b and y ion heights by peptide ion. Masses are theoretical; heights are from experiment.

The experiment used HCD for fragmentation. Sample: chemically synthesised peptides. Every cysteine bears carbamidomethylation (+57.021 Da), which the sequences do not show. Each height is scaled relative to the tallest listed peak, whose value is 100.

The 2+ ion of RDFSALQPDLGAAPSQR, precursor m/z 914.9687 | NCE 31
175.12|2 (y1);
272.14|1 (b2);
799.44|8 (y8);
818.42|2 (b7);
915.47|100 (b8);
1011.52|2 (y10);
1030.50|7 (b9);
1342.68|1 (b13)

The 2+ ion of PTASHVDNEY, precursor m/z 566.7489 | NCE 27
182.08|37 (y1);
199.11|13 (b2);
247.62|1 (b5 2+);
270.14|2 (b3);
297.16|2 (b6 2+);
311.12|6 (y2);
354.67|8 (b7 2+);
357.18|2 (b4);
411.69|31 (b8 2+);
425.17|3 (y3);
467.70|12 (y8 2+);
476.21|100 (b9 2+);
494.24|21 (b5);
540.19|3 (y4);
593.30|23 (b6);
639.26|3 (y5);
708.33|17 (b7);
776.32|4 (y6);
822.37|23 (b8);
863.35|5 (y7);
934.39|30 (y8);
951.42|41 (b9);
1035.44|23 (y9)

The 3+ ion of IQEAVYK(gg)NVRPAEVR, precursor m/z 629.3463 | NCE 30
175.12|3 (y1);
242.15|13 (b2);
274.19|9 (y2);
371.19|4 (b3);
442.23|1 (b4);
470.77|2 (y8 2+);
571.32|3 (y5);
580.31|1 (b9 2+);
591.84|6 (y9 2+);
673.37|24 (y10 2+);
722.90|17 (y11 2+);
758.42|33 (y12 2+);
822.94|100 (y13 2+);
886.97|16 (y14 2+)

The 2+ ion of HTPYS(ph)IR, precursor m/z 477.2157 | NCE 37
175.12|54 (y1);
239.11|100 (b2);
288.20|31 (y2)

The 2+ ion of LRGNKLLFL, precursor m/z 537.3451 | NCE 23
132.10|5 (y1);
270.19|46 (b2);
279.17|60 (y2);
341.72|3 (b6 2+);
374.24|2 (y6 2+);
392.25|6 (y3);
398.26|29 (b7 2+);
441.26|2 (b4);
471.80|100 (b8 2+);
480.80|16 (y8 2+);
505.34|1 (y4);
569.35|9 (b5);
682.44|20 (b6);
747.48|11 (y6);
795.52|49 (b7);
804.50|15 (y7);
942.59|92 (b8);
960.60|70 (y8)

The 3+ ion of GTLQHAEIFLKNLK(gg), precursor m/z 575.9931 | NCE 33
131.08|22 (y1 2+);
159.08|20 (b2);
261.16|46 (y1);
272.16|2 (b3);
365.23|2 (y5 2+);
369.18|9 (b7 2+);
374.24|27 (y2);
400.22|2 (b4);
425.72|6 (b8 2+);
488.28|14 (y3);
499.26|3 (b9 2+);
537.28|19 (b5);
608.32|21 (b6);
616.38|51 (y4);
619.85|3 (b11 2+);
663.88|14 (y10 2+);
676.87|24 (b12 2+);
729.46|37 (y5);
733.41|20 (b13 2+);
737.36|100 (b7);
784.45|7 (y12 2+);
834.98|4 (y13 2+);
850.44|67 (b8);
876.53|25 (y6);
989.61|4 (y7);
997.51|30 (b9);
1110.59|19 (b10);
1118.66|4 (y8);
1189.69|2 (y9);
1238.69|2 (b11)

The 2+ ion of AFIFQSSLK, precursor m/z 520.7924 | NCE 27
147.11|5 (y1);
219.11|63 (b2);
260.20|3 (y2);
332.20|15 (b3);
347.23|4 (y3);
355.20|3 (y6 2+);
411.74|16 (y7 2+);
434.26|13 (y4);
479.27|1 (b4);
485.27|4 (y8 2+);
562.32|23 (y5);
709.39|100 (y6);
822.47|85 (y7);
969.54|3 (y8)

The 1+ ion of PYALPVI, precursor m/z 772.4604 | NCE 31
231.17|3 (y2);
261.12|24 (b2);
328.22|26 (y3);
332.16|100 (b3);
441.31|4 (y4);
445.24|17 (b4);
542.30|5 (b5);
641.37|2 (b6)